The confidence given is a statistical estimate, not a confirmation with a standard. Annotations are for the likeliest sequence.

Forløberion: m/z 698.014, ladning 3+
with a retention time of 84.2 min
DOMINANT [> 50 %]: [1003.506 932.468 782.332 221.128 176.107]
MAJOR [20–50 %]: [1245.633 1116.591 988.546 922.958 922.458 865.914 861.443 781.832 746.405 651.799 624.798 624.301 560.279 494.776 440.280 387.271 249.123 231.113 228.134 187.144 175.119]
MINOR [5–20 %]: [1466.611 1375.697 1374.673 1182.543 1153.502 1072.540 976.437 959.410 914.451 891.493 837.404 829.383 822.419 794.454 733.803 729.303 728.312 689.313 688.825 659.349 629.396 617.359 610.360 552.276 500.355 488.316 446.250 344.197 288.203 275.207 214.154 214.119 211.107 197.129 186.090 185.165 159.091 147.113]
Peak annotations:
y1+ 147.11
int. NV 214.12
a2+ 221.13
int. LGG 228.13
b2-H2O+ 231.11
b2+ 249.12
y2+ 275.21
b3-H2O+ 344.20
y4+ 488.32
y5+ 617.36
y6+ 746.41
b8-H2O+ 829.38
y15++ 837.40
y16++ 865.91
y8-H2O+ 914.45
y17++ 922.46
y17++ iso1 922.96
y8+ 932.47
b9-NH3+ 959.41
b9+ 976.44
y9+ 1003.51
y10+ 1116.59
y11+ 1245.63
y12+ 1374.67
First choice: FTLGGNQEEIAADEENVKK
Match confidence: confident, 99%
Alternative assignments: none
Modifications: none
Theoretical neutral mass: 2091.0120 Da
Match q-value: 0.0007
Precursor neutral mass: 2091.020 Da

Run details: The sample was obtained from Arabidopsis thaliana. Conditions of this sample: material: seedlings; time: 8 days growth, 6 h biotin labelling; medium: liquid medium; extract: streptavidin-purified biotinylated proteins, on-bead trypsin digest. The digest was prepared with trypsin. Spectra from Q Exactive Plus.